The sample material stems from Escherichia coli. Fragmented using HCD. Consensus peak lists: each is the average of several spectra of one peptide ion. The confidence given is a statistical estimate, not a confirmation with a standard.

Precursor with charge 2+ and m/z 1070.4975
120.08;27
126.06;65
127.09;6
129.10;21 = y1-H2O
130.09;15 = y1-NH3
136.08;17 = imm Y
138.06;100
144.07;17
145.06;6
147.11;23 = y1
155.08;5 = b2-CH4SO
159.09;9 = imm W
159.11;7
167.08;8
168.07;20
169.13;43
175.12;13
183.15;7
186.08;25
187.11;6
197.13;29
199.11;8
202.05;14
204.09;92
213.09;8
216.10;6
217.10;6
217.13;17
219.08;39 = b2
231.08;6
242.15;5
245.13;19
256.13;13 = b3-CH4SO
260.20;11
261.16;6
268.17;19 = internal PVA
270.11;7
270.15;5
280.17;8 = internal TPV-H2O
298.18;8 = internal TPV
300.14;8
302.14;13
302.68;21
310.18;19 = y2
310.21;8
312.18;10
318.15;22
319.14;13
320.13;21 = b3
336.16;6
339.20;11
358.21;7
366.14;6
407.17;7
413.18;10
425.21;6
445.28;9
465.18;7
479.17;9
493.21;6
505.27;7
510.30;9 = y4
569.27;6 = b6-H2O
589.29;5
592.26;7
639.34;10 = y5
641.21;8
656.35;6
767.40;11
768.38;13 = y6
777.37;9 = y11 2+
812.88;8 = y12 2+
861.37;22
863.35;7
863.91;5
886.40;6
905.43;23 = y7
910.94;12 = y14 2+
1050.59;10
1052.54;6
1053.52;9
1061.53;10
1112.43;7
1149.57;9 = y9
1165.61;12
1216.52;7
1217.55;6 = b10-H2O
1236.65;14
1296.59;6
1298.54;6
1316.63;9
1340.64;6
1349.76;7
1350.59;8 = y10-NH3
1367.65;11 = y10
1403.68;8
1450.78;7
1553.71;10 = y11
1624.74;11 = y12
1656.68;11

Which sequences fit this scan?
AM(ox)TPVAWW(diox)MLHEETVYK [highly likely, 90%] / AM(ox)TPVAWWM(diox)LHEETVYK [less likely, 5%]
These differ only in where the modification sits.